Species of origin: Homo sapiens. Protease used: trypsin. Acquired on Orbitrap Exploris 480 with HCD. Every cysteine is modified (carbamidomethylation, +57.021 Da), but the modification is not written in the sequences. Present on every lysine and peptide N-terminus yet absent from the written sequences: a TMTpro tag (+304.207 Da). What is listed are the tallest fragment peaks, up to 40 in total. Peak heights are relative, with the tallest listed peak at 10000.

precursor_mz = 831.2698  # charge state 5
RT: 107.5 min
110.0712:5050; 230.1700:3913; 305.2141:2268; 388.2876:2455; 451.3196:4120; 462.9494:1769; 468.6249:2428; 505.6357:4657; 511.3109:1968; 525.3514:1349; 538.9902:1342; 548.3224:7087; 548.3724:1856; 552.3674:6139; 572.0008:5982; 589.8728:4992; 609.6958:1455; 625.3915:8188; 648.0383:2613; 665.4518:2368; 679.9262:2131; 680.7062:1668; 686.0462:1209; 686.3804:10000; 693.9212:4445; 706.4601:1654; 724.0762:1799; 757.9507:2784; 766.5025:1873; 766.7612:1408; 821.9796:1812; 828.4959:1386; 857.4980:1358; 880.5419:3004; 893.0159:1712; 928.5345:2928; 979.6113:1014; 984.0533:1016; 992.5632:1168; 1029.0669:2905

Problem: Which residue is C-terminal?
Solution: Lysine, i.e. K.

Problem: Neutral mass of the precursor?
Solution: Subtract 1.00728 from the m/z and multiply the result by 5: 4151.313 Da.

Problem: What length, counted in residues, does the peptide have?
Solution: Peptide length = 26 residues.

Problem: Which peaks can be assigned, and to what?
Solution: 451.3196 is y1; 525.3514 is b4++; 589.8728 is b5++; 625.3915 is b6++; 693.9212 is b7++; 462.9494 is b7+++; 757.9507 is b8++; 505.6357 is b8+++; 821.9796 is b9++; 548.3224 is b9+++; 857.4980 is b10++; 572.0008 is b10+++; 609.6958 is b11+++; 648.0383 is b12+++; 1029.0669 is b13++; 686.3804 is b13+++; 724.0762 is b14+++; 766.7612 is b15+++; 110.0712 is imm. H; 305.2141 is whole tag

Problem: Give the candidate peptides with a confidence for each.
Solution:
1) KALQEAHQQALDDLQAEEDKVNSLNK (firm, 99%)